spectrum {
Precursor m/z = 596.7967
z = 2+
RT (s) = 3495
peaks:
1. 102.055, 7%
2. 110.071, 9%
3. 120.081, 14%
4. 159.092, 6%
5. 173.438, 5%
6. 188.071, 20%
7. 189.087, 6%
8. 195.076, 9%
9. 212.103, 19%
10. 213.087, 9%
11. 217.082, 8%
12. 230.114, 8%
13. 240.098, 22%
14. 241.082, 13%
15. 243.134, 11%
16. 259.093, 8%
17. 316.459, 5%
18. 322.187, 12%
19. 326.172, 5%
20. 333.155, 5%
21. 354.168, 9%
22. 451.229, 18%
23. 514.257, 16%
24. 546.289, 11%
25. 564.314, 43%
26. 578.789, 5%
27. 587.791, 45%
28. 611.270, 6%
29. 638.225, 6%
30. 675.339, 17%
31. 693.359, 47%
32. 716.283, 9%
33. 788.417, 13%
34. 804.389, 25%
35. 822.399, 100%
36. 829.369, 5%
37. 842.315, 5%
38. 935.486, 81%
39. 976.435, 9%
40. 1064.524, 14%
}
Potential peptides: {"QEIEELERF": "99%"}
Mods: none
Molecular formula: C52H81N13O19
Backbone bonds with an ion: 8 of 8
Observed mass: 1191.579 Da
Residues the ladder does not order: none
Annotation:
102.055,immonium E
120.081,immonium F
230.114,a2+
240.098,b2-H2O+
241.082,b2-NH3+
243.134,internal EI
259.093,internal EE
322.187,y2+
354.168,b3-NH3+
451.229,y3+
514.257,b8++
564.314,y4+
587.791,parent-H2O++
611.270,b5-H2O+
693.359,y5+
804.389,y6-H2O+
822.399,y6+
935.486,y7+
1064.524,y8+

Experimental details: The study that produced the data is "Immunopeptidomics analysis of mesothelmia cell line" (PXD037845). The sample is from Homo sapiens. The peptides were not produced by a protease digestion step. Acquisition instrument: Orbitrap Fusion.